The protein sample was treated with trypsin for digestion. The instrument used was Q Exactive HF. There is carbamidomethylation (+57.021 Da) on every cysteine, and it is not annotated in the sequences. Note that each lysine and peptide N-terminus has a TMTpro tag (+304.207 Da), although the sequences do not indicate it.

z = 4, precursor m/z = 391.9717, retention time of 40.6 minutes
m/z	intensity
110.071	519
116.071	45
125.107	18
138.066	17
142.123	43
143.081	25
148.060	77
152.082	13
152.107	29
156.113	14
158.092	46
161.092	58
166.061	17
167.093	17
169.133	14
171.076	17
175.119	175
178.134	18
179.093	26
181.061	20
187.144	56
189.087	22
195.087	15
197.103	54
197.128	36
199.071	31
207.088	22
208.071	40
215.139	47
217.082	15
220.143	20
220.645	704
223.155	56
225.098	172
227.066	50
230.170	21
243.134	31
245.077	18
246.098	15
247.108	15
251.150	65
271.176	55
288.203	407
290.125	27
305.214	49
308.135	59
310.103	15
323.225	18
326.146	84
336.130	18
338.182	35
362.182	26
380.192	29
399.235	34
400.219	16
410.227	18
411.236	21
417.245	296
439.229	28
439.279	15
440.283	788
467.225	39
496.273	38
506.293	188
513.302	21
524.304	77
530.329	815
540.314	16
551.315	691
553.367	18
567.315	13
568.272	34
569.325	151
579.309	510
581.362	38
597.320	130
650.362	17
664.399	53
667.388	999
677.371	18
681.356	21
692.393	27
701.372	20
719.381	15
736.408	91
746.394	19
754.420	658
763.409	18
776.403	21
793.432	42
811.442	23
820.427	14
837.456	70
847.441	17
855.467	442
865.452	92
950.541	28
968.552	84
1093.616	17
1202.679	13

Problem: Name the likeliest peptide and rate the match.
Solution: EYLTSHLEIR (confidence 99%)

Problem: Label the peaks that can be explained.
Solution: 175.119 = y1 +R; 288.203 = y2 +I; 417.245 = y3 +E; 530.329 = y4 +L; 667.388 = y5 +H; 754.420 = y6 +S; 855.467 = y7 +T; 968.552 = y8 +L; 597.320 = b2 +EY; 158.092 = y1-NH3; 271.176 = y2-NH3; 399.235 = y3-H2O; 400.219 = y3-NH3; 513.302 = y4-NH3; 650.362 = y5-NH3; 736.408 = y6-H2O; 837.456 = y7-H2O; 950.541 = y8-H2O; 579.309 = b2-H2O; 692.393 = b3-H2O; 569.325 = a2; 161.092 = int(TS-CO); 171.076 = int(TS-H2O); 187.144 = int(LT-CO); 189.087 = int(TS); 197.103 = int(SH-CO); 197.128 = int(LT-H2O); 207.088 = int(SH-H2O); 215.139 = int(LT); 223.155 = int(HL-CO); 225.098 = int(SH); 243.134 = int(LE); 251.150 = int(HL); 308.135 = int(TSH-H2O); 326.146 = int(TSH); 338.182 = int(SHL); 362.182 = int(HLE-H2O); 380.192 = int(HLE); 439.229 = int(LTSH); 467.225 = int(SHLE); 110.071 = imm(H); 305.214 = whole tag

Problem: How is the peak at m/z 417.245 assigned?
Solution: The ion at m/z 417.245 is y3, corresponding to the last 3 residues (EIR), charge 1+.

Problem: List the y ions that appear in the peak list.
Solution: y1, y2, y3, y4, y5, y6, y7 and y8.